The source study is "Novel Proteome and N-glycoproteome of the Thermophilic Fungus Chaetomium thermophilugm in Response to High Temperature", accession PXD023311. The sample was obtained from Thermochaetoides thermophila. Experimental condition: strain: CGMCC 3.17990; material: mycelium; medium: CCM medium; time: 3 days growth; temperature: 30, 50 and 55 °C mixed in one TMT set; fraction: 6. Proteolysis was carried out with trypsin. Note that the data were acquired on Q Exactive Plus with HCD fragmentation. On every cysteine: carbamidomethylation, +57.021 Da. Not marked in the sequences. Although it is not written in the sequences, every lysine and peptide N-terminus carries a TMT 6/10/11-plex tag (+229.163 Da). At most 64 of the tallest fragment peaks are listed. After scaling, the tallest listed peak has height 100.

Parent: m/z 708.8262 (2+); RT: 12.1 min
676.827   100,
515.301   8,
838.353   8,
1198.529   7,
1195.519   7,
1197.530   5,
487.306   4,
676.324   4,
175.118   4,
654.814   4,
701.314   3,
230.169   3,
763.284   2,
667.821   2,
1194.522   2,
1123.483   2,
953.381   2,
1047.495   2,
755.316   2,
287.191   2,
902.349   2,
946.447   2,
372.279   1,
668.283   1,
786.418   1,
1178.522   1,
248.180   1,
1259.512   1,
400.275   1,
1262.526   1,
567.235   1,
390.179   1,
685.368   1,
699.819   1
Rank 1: GLDM(+15.99)STCTMR
Estimated confidence: probable
Chemical formula: C52[13C]4H98N15[15N]O20S3
Error: -2.2 ppm
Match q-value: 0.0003
Organism: Chaetomium thermophilum
Order not shown by the fragments: C7-M9
Peak identities:
  175.118 y1
  567.235 y4
  668.283 y5
  755.316 y6
  902.349 y7
  287.191 b1
  400.275 b2
  515.301 b3
  390.179 y3-NH3
  838.353 y7-CH4SO
  953.381 y8-CH4SO
  685.368 b5-CH4SO
  786.418 b6-CH4SO
  946.447 b7-CH4SO
  1047.495 b8-CH4SO
  372.279 a2
  487.306 a3
  676.827 p-CH4SO++
  699.819 p-H2O++
  230.169 whole tag